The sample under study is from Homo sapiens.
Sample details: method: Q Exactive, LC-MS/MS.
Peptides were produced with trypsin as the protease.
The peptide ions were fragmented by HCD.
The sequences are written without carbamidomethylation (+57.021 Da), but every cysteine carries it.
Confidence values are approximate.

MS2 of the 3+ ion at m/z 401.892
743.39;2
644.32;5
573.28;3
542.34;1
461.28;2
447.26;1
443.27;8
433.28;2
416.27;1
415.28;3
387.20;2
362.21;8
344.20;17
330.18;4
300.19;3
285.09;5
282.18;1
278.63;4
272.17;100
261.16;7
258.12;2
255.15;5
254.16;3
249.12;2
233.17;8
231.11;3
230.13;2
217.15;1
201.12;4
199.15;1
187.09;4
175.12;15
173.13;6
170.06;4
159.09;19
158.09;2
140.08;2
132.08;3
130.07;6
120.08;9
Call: LFTVVAWDPR
Probability: 0.99
Alternative assignments: -
Modified residues: none; Molecular formula: C58H86N14O14; Intensity explained: 88%; Bond coverage: 8 of 9; Protein match: Serine hydrolase BPHL (BPHL, Q86WA6); Protein's organism: Homo sapiens; Order not fixed by the main ion series: L1-F2
Labelled peaks:
mz,ion
120.08,imm. F
158.09,y1-NH3
159.09,imm. W
173.13,internal TV-CO
175.12,y1
199.15,internal VV
201.12,internal TV
230.13,internal AW-CO
231.11,internal FT-H2O
233.17,a2
249.12,internal FT
254.16,y2-H2O
255.15,y2-NH3
258.12,internal AW
261.16,b2
272.17,y2
278.63,y4-NH3^2
282.18,internal TVV-H2O
300.19,internal TVV
344.20,b3-H2O
362.21,b3
387.20,y3
433.28,a4
443.27,b4-H2O
447.26,internal FTVV
461.28,b4
542.34,b5-H2O
573.28,y4
644.32,y5
743.39,y6